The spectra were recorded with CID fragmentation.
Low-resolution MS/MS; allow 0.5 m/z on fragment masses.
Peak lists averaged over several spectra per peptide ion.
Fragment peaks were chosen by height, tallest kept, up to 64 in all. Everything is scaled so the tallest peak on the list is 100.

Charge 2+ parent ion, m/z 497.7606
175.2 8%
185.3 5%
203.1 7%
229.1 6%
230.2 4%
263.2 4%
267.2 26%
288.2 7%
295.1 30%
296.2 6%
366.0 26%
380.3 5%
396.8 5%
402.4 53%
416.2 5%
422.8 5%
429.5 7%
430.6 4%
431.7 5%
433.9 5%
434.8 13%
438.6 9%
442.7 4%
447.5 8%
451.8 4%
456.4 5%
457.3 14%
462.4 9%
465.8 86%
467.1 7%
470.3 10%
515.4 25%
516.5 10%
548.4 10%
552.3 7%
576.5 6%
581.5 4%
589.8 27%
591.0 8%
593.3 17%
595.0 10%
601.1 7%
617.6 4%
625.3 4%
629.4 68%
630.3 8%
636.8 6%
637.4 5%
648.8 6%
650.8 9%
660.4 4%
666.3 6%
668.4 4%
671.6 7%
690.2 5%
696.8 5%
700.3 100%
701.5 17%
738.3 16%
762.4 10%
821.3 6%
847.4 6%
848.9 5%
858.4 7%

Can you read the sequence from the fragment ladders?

The 2+ precursor at m/z 497.7606 corresponds to a neutral mass of 993.507 Da.

Stepping through the y ions from the C-terminus, beginning from water plus a proton (19.018):
y1 175.2: +156.2 = R
y2 288.2: +113.0 = L/I
y3 402.4: +114.2 = N
y4 515.4: +113.0 = L/I
y5 629.4: +114.0 = N
y6 700.3: +70.9 = A
y7 847.4: +147.1 = F
Spacing between the final y ion and MH+: 147.1 = a gap consistent with F, or M(+15.99)

b series read N-terminus first; origin at a proton (1.007):
b2 295.1: +294.1 = a mass that would fit F + F, or F + M(+15.99), or M + Y, or M(+15.99) + M(+15.99)
b3 366.0: +70.9 = A
b5 593.3: +227.3 = a mass that would fit A + R, or K/Q + V, or L/I + N
Final b -> MH+ less water: 383.2 = an open gap

Sequence with mass gaps: [147.1]FANLNLR. Mass does not tell L from I, so L stands for either.

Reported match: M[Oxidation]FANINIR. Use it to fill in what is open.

M[Oxidation] accounts for the 147.1 gap (calc. 147.035).
Total: 993.507 Da calculated, 993.507 Da from the precursor.

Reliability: very strong
Ions assigned: 175.2 = y(1), 288.2 = y(2), 402.4 = y(3), 515.4 = y(4), 629.4 = y(5), 700.3 = y(6), 847.4 = y(7), 295.1 = b(2), 366.0 = b(3), 593.3 = b(5), 267.2 = a(2), 516.5 = y(4) iso1, 630.3 = y(5) iso1